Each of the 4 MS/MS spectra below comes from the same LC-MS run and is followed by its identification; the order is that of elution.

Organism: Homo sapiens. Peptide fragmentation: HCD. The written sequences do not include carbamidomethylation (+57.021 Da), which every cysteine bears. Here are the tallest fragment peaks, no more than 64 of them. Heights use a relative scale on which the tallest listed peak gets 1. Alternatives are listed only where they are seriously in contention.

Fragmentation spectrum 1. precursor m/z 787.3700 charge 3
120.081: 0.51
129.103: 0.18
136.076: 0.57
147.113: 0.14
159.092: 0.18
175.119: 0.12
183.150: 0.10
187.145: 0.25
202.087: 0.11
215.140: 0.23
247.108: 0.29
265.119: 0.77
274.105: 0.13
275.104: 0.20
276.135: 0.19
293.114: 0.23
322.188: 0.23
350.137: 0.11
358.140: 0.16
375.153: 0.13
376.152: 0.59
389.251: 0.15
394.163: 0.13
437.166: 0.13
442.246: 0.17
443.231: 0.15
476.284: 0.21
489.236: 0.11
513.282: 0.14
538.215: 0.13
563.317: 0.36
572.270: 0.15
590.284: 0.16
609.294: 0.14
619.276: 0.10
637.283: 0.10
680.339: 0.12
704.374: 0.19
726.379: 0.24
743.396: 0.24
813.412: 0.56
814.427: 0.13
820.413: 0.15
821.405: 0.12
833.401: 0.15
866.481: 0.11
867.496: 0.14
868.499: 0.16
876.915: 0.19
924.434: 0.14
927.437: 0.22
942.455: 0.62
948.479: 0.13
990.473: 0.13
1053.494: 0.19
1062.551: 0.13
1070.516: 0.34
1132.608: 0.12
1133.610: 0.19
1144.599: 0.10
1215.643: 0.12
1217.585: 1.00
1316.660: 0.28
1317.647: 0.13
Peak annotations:
1070.516 → y9
1217.585 → y10
609.294 → y10++
1316.660 → y11
833.401 → y14++
876.915 → y15++
927.437 → y16++
293.114 → b2
394.163 → b3
1053.494 → y9-NH3
275.104 → b2-H2O
376.152 → b3-H2O
489.236 → b4-H2O
590.284 → b5-H2O
265.119 → a2
187.145 → internal TL-CO
215.140 → internal TL
437.166 → internal SADY
120.081 → immonium F
136.076 → immonium Y
Proposed sequence: EYTLTSADYVFQ[+0.9840]ESYSSKKL, 0.90
Molecular formula: C107H158N22O38

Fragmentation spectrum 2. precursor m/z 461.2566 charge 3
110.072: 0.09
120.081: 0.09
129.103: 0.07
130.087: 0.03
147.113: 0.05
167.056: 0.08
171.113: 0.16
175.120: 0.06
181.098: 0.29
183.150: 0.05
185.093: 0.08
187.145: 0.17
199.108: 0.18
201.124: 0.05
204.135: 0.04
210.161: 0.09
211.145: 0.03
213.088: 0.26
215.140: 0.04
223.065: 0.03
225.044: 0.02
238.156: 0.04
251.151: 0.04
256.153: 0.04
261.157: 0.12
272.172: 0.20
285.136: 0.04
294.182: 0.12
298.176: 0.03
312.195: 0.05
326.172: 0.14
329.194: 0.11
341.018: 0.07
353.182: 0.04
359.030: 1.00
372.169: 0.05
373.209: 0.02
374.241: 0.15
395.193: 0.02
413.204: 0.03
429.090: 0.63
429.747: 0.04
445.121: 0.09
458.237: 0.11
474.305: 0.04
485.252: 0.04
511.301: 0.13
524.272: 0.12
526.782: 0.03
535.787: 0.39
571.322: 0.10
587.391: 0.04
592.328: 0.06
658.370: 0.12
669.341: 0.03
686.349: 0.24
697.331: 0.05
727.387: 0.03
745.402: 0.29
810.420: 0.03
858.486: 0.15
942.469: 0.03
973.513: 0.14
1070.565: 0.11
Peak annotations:
147.113 → y1
204.135 → y2
261.157 → y3
374.241 → y4
511.301 → y5
256.153 → y5++
658.370 → y6
745.402 → y7
858.486 → y8
429.747 → y8++
973.513 → y9
1070.565 → y10
535.787 → y10++
592.328 → y11++
199.108 → b2
312.195 → b3
524.272 → b5
129.103 → y1-H2O
130.087 → y1-NH3
727.387 → y7-H2O
526.782 → y10-H2O++
181.098 → b2-H2O
294.182 → b3-H2O
171.113 → a2
183.150 → internal LP-CO
185.093 → internal PD-CO
187.145 → internal TL-CO
201.124 → internal IS
211.145 → internal LP
213.088 → internal PD
215.140 → internal TL
251.151 → internal HL
285.136 → internal FH
326.172 → internal LPD
372.169 → internal SFH
413.204 → internal PDIS
485.252 → internal ISFH
697.331 → internal PDISFH
110.072 → immonium H
120.081 → immonium F
Proposed sequence: PTLPDISFHLGGK, 0.99
Molecular formula: C64H100N16O18

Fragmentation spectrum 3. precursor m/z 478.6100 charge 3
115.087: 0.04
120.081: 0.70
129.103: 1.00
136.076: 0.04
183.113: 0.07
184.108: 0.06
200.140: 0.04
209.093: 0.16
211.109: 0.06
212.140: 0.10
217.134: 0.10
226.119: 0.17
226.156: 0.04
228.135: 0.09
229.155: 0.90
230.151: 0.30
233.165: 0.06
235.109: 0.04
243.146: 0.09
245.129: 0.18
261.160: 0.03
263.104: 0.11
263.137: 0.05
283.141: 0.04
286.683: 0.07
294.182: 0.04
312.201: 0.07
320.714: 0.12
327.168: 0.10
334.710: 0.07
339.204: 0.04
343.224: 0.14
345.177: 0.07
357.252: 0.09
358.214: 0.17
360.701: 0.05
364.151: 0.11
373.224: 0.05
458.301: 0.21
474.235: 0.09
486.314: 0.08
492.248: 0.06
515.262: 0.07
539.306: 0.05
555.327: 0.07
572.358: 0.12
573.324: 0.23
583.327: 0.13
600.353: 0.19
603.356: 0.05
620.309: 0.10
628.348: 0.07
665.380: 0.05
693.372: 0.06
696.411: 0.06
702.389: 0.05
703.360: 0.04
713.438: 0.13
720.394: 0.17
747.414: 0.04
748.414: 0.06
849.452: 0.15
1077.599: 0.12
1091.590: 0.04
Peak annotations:
229.155 → y2
357.252 → y3
458.301 → y4
573.324 → y5
720.394 → y6
360.701 → y6++
1077.599 → y9
539.306 → y9++
603.356 → y10++
228.135 → b2
600.353 → b5
713.438 → b6
702.389 → y6-H2O
703.360 → y6-NH3
211.109 → b2-NH3
339.204 → b3-NH3
583.327 → b5-NH3
696.411 → b6-NH3
200.140 → a2
572.358 → a5
212.140 → internal TK-H2O
217.134 → internal PF-CO
226.156 → internal KP
230.151 → internal TK
233.165 → internal FL-CO
235.109 → internal FD-CO
243.146 → internal NK
245.129 → internal PF
261.160 → internal FL
263.104 → internal FD
327.168 → internal DTK-H2O
345.177 → internal DTK
358.214 → internal PFL
364.151 → internal FDT
373.224 → internal KPF
492.248 → internal FDTK
620.309 → internal PFLFD
120.081 → immonium F
Proposed sequence: LNKPFLFDTKPL with an M+1 precursor, 0.90
Molecular formula: C70H109N15O17

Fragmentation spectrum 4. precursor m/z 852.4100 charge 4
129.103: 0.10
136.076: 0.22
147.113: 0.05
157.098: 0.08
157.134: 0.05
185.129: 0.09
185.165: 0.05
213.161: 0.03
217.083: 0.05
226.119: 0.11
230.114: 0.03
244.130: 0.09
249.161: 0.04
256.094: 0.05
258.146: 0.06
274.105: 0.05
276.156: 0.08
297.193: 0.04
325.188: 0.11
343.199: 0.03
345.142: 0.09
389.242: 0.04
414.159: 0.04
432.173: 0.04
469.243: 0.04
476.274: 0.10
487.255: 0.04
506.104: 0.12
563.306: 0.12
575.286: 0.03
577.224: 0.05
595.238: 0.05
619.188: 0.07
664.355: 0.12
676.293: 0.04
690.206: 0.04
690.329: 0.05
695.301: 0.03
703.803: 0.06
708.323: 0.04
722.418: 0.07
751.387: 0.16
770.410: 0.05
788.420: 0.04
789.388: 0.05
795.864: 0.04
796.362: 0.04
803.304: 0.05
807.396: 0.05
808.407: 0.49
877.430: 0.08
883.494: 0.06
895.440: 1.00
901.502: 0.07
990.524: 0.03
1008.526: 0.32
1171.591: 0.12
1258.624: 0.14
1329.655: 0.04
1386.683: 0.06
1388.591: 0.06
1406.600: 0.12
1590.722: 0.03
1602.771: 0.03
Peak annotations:
147.113 → y1
276.156 → y2
389.242 → y3
476.274 → y4
563.306 → y5
664.355 → y6
751.387 → y7
808.407 → y8
895.440 → y9
1008.526 → y10
1171.591 → y11
1258.624 → y12
1329.655 → y13
1386.683 → y14
1602.771 → y16
129.103 → y1-H2O
877.430 → y9-H2O
258.146 → a3
157.098 → internal VG
157.134 → internal LA-CO
185.129 → internal LA
185.165 → internal LV-CO
213.161 → internal LV
217.083 → internal DT
226.119 → internal VGS-H2O
230.114 → internal TGA
244.130 → internal VGS
256.094 → internal DTG-H2O
274.105 → internal DTG
345.142 → internal DTGA
136.076 → immonium Y
Proposed sequence: [+42.0106]-SVGSSTLLCEDGCLALVDTGASYISGSTSSIEK, 0.90
Molecular formula: C141H232N36O57S2